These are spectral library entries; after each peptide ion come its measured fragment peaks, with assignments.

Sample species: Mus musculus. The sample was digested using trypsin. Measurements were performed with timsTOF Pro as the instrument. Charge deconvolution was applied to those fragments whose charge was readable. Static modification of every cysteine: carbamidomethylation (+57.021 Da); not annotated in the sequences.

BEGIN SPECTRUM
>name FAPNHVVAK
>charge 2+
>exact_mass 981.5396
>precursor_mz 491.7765
ProductMz  Rel. Int. %  assignment
218.149  2  y2
239.112  2
260.150  4
262.093  2
274.153  3
276.166  2
295.188  3
317.218  9  y3
318.188  3
332.135  3
336.205  7  int(HVV)
351.176  4  int(NHV)
357.686  3
369.206  3
379.169  5
386.240  4
391.733  5
398.166  4
403.213  3
428.764  5
431.202  5
439.170  3
444.465  2
448.231  19  int(PNHV)
450.248  6  int(NHVV)
483.259  3  parent-NH3^2
488.318  3
504.256  2
517.281  4
521.281  5
530.270  3
536.338  3
547.298  25  int(PNHVV)
553.345  17  y5
563.296  3
571.254  3
573.264  3
584.884  2
600.330  2
618.334  11  int(PNHVVA)
638.342  4  a6
649.375  3
666.340  4  b6
667.330  2
667.388  27  y6
677.372  5
688.434  15
689.376  3
714.366  4
723.401  3
729.416  3
731.422  2
746.418  4
747.416  10  y7-NH3
762.466  3
764.442  100  y7
782.468  2
835.473  6  y8
846.452  9
850.463  3
918.509  5
982.537  7
984.528  13
1037.529  7
END SPECTRUM
Match confidence: 99%

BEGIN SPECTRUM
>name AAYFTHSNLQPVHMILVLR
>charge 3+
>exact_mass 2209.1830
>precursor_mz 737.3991
ProductMz  Rel. Int. %  assignment
446.699  2  b8^2
489.245  3
503.225  3
567.271  5  b10^2
613.344  3
659.902  2  y11^2
691.306  5  b6
705.328  3
718.361  3
721.337  2
732.715  2
739.040  5
739.414  2
739.727  2
741.396  2
744.478  6  y6
799.375  2  b14^2
823.418  3
831.442  2
859.786  2
881.538  7  y7
888.176  2
892.390  2  b8
939.506  2
1022.510  2
1061.499  3
1077.657  17  y9
1133.523  3  b10
1308.644  13
1316.497  3
1367.633  3
1382.193  2
1396.749  6
1467.722  8
1470.732  3
1472.585  2
1472.663  7
1473.144  3
1478.745  33
1520.874  3
1618.768  3
1656.931  13  y14
1667.418  3
1712.844  3
1747.758  2
1757.985  8  y15
1810.961  2
1838.004  2
1905.036  5  y16
1906.054  6  y16 iso1
2009.938  4
2069.106  4
2139.151  3  y18
2174.125  5
2189.625  2
2191.168  6
2197.127  6
2198.639  9
2210.178  100  parent
2230.185  3
2232.082  4
2246.201  5
2278.208  3
2974.522  4
END SPECTRUM
Match confidence: 99%